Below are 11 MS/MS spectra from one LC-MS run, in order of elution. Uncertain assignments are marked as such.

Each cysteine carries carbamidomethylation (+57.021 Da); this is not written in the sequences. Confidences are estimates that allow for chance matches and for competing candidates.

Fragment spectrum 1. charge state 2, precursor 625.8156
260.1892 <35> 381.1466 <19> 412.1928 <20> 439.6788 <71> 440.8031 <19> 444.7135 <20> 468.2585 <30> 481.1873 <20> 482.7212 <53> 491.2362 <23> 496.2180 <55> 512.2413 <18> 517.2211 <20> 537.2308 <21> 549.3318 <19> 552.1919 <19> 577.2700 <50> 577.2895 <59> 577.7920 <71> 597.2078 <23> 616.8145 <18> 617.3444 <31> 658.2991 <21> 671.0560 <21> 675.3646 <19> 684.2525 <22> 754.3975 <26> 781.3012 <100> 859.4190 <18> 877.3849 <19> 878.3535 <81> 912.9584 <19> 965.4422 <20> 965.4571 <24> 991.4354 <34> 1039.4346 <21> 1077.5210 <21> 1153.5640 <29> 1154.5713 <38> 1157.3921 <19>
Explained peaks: 878.3535 is b(8); 439.6788 is b(8) 2+; 577.7920 is y(10) 2+ isotope; 577.2895 is y(10) 2+; 496.2180 is b(9) 2+; 1154.5713 is y(10) isotope; 260.1892 is y(2); 991.4354 is b(9); 617.3444 is y(5); 1153.5640 is y(10); 754.3975 is y(6); 537.2308 is internal-PSTNH; 381.1466 is internal-NHE; 616.8145 is p-H2O 2+
Hits:
* PPSTNHEDILK, confident

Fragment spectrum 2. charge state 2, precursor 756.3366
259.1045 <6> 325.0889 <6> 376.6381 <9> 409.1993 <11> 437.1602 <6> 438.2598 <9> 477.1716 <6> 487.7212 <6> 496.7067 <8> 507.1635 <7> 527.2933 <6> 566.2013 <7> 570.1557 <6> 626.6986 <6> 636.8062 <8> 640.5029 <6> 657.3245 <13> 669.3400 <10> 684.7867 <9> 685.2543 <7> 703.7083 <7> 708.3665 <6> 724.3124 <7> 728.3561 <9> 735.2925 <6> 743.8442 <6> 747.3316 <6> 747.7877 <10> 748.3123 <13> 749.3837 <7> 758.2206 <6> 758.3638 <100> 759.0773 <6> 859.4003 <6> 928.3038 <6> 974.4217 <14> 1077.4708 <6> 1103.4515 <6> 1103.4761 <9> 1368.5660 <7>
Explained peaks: 974.4217 is b(9); 657.3245 is b(6); 409.1993 is y(3); 728.3561 is b(7); 1103.4761 is b(10); 747.3316 is p-H2O 2+; 487.7212 is b(9) 2+; 859.4003 is b(8)
Hits:
* RDGVTQAMDEFDK, leaning

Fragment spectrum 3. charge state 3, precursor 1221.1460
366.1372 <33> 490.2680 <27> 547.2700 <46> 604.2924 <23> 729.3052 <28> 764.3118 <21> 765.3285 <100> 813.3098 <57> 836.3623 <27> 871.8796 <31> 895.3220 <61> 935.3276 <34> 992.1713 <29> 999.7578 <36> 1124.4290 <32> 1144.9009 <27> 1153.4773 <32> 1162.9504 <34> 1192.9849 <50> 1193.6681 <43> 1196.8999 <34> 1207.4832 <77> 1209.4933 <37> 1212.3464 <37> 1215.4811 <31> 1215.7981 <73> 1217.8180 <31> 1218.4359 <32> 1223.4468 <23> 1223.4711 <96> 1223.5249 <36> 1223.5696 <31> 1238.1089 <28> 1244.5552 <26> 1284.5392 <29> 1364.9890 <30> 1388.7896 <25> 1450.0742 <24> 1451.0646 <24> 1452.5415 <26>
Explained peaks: none made
Hits: no reliable match

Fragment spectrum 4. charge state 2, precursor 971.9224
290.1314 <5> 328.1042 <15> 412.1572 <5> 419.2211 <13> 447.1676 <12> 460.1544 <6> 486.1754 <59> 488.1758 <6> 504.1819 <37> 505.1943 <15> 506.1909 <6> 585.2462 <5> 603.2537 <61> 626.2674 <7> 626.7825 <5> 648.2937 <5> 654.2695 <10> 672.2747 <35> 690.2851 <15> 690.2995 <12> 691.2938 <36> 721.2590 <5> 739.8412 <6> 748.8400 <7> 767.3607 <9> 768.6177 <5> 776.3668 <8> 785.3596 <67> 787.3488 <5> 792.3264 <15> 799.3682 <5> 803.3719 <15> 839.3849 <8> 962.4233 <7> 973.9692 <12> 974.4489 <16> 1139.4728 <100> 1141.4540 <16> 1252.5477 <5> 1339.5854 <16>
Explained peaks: 1139.4728 is y(10); 691.2938 is b(7); 1339.5854 is y(12); 792.3264 is y(7); 419.2211 is y(4); 739.8412 is y(14)-NH3 2+; 1252.5477 is y(11); 626.7825 is y(11) 2+; 721.2590 is internal-PSYEED
Hits:
* [+43.0058]-STDTGVSLPSYEEDQGSK, doubtful

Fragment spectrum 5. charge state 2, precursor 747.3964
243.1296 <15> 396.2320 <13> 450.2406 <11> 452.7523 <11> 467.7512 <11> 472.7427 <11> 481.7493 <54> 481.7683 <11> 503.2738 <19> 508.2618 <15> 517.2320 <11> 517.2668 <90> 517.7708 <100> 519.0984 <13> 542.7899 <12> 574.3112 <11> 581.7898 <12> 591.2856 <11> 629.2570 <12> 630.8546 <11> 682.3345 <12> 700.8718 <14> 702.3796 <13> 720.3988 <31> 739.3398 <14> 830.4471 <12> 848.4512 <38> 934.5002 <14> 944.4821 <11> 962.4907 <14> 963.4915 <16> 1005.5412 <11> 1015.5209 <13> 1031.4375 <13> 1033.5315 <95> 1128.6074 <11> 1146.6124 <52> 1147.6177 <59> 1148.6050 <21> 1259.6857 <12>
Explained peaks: 517.7708 is b(9) 2+ isotope; 1033.5315 is b(9); 517.2668 is b(9) 2+; 1147.6177 is b(10) isotope; 481.7493 is b(8) 2+; 1146.6124 is b(10); 848.4512 is b(7); 720.3988 is b(6); 963.4915 is b(8) isotope; 508.2618 is b(9)-H2O 2+; 243.1296 is internal-IE; 962.4907 is b(8); 934.5002 is a(8); 702.3796 is b(6)-H2O; 1015.5209 is b(9)-H2O; 1259.6857 is b(11); 830.4471 is b(7)-H2O; 1128.6074 is b(10)-H2O; 472.7427 is b(8)-H2O 2+; 944.4821 is b(8)-H2O
Hits:
* EQVHLIQNAIIES, confident

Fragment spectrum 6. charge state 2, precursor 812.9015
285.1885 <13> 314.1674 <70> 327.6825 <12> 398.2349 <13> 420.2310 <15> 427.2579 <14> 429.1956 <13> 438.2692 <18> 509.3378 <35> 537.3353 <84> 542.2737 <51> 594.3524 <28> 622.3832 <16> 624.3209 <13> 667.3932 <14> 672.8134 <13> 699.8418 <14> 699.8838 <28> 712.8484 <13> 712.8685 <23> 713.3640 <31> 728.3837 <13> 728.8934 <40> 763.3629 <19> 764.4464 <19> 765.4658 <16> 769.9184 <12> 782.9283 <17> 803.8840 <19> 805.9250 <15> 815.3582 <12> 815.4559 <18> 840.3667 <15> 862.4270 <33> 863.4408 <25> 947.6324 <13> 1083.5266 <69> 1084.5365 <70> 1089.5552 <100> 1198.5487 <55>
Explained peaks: 314.1674 is b(3); 1084.5365 is y(9) isotope; 1083.5266 is y(9); 1198.5487 is y(10); 542.2737 is b(5); 713.3640 is y(12) 2+ isotope; 712.8685 is y(12) 2+; 803.8840 is p-H2O 2+; 420.2310 is y(4)-H2O; 427.2579 is b(4); 624.3209 is y(5)
Hits:
* AELIDPSFQWHGPK, fairly confident

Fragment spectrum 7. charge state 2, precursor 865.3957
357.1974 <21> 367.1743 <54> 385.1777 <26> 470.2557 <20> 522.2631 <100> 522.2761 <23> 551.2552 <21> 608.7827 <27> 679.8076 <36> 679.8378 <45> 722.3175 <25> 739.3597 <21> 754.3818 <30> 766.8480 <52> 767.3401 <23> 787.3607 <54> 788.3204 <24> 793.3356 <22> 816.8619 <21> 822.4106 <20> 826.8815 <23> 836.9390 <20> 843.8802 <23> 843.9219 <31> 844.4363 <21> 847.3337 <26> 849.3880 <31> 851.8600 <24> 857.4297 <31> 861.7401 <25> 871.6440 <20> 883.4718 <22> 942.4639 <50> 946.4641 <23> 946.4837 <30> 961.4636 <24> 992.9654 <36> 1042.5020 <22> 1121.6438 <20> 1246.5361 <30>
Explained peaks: 367.1743 is b(3)-H2O; 942.4639 is y(8); 754.3818 is y(6); 1246.5361 is y(11); 816.8619 is y(14) 2+; 357.1974 is a(3)
Hits:
* PTWVGCSSTSPFTFR, leaning

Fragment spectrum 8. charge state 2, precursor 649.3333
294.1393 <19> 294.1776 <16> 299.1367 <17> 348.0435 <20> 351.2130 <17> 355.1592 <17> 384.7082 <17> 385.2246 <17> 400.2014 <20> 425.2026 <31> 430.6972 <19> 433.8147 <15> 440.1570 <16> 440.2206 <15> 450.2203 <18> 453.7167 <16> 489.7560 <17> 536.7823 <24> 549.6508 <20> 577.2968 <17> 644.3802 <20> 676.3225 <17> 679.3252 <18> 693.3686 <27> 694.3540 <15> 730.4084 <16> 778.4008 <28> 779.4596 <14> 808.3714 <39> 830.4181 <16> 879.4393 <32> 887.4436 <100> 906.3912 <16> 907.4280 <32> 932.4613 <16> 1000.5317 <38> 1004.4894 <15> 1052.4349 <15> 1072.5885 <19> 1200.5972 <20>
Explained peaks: 887.4436 is y(7); 1000.5317 is y(8); 693.3686 is y(5); 1200.5972 is y(10); 294.1776 is y(2); 830.4181 is y(6); 1004.4894 is b(9)
Hits:
* PEAIGHWNVFK, confident

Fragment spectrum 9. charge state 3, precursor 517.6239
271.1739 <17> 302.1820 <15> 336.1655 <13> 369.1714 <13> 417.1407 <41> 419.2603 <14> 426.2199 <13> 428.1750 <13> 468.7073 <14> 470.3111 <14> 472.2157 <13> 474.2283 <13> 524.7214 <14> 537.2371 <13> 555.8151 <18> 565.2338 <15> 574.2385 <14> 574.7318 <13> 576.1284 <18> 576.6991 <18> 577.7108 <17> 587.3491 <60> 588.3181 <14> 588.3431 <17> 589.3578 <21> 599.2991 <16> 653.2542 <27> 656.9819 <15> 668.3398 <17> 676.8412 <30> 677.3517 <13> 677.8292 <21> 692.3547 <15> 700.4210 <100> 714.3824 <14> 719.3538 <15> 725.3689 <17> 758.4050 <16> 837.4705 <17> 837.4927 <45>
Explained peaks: none made
Hits: no reliable match

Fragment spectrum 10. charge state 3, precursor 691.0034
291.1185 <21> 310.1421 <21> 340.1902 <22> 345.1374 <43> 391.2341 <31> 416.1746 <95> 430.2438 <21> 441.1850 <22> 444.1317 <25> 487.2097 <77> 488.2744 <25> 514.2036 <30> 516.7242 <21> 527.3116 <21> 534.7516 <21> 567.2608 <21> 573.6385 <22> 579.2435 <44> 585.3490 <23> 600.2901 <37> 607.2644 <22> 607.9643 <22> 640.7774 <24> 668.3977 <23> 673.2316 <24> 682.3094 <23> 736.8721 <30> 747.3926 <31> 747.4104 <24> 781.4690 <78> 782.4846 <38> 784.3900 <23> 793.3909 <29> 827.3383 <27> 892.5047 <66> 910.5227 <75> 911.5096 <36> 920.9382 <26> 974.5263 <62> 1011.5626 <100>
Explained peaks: 1011.5626 is y(9); 416.1746 is b(4); 781.4690 is y(7); 487.2097 is b(5); 910.5227 is y(8); 892.5047 is y(8)-H2O; 345.1374 is b(3); 600.2901 is b(6); 391.2341 is y(7) 2+; 585.3490 is y(5); 668.3977 is y(6); 784.3900 is y(13)-NH3 2+
Hits:
* SEQAALCNWTELT[-18.0106]PEVLK, fairly confident

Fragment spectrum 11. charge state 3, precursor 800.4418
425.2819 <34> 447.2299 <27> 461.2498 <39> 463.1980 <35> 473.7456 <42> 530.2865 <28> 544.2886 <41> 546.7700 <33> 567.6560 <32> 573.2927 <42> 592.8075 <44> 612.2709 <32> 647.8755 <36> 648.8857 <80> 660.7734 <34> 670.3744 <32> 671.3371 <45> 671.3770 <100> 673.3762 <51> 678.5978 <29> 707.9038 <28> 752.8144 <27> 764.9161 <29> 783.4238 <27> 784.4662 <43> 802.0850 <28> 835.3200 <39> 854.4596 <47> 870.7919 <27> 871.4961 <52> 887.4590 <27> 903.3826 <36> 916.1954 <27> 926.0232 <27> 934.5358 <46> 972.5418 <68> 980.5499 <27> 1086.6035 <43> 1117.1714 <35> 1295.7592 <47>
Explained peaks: 671.3770 is y(5); 972.5418 is y(8); 871.4961 is y(7); 854.4596 is y(7)-NH3; 1295.7592 is y(11); 934.5358 is y(17) 2+; 784.4662 is y(6); 461.2498 is b(4); 926.0232 is y(17)-NH3 2+
Hits:
* VM[+15.9949]TIAPGLFGTPLLTSLPEK[+43.0058]VR, tentative

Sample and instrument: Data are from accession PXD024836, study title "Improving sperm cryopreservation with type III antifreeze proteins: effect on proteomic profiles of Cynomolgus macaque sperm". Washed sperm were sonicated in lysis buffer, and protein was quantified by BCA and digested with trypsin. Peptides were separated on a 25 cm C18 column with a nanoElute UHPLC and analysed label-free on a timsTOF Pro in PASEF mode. Experimental condition: organism: Macaca fascicularis; material: sperm. Proteins were proteolysed with trypsin. Instrument of acquisition: timsTOF Pro.